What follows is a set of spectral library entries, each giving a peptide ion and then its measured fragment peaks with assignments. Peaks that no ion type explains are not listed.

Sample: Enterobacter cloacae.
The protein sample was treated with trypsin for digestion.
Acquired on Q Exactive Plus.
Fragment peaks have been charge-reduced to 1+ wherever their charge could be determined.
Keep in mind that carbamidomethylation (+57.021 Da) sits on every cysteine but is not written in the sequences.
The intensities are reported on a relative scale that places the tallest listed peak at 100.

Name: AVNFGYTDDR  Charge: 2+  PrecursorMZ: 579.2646
726.31 | 100 "y6"
143.12 | 83 "a2"
987.42 | 58 "y8"
873.37 | 46 "y7"
171.11 | 41 "b2"
290.15 | 39 "y2"
234.12 | 33 "internal NF-28"
285.16 | 32 "b3"
175.12 | 26 "y1"
669.28 | 22 "y5"
970.39 | 21 "y8-17"
506.22 | 18 "y4"
120.08 | 15 "Imm-F"
87.06 | 13 "Imm-N"
262.12 | 13 "internal NF"
136.08 | 8 "Imm-Y"
214.12 | 6 "internal VN"
88.04 | 6 "Imm-D"
319.14 | 6 "internal NFG"
405.17 | 4 "y3"
709.28 | 3 "y6-17"
489.19 | 2 "y4-17"
Chance of being right: 0.99